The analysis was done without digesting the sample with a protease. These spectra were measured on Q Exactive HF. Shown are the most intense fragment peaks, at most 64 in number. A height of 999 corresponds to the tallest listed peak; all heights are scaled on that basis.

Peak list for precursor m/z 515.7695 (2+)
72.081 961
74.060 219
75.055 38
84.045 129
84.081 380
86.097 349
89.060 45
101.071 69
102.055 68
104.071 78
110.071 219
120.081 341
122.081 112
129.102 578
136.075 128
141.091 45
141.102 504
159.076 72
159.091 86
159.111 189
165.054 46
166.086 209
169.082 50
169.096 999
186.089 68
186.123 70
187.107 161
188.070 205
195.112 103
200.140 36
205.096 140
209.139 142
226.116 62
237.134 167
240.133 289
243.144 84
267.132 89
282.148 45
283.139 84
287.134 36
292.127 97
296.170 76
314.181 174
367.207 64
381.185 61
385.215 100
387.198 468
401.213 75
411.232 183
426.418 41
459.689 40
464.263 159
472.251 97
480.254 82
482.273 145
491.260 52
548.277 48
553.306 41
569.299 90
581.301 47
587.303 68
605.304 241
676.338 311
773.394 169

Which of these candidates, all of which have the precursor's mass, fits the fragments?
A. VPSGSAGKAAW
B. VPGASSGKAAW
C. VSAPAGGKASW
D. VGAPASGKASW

The answer is C, VSAPAGGKASW. Matched b and y fragment ions: 1 for A, 1 for B, 9 for C and 4 for D.

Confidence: 0.99
Peak identities: 72.081 immonium V, 84.081 immonium K-NH3, 159.076 internal SA, 159.091 immonium W, 159.111 a2, 169.096 b2-H2O, 186.123 internal GK, 187.107 b2, 200.140 internal KA, 205.096 y1, 226.116 internal PAG, 240.133 b3-H2O, 243.144 internal GGK, 283.139 internal PAGG, 292.127 y2, 314.181 internal AGGK, 387.198 y8++, 411.232 internal PAGGK, 482.273 internal PAGGKA, 491.260 y4, 548.277 y5, 605.304 y6, 676.338 y7, 773.394 y8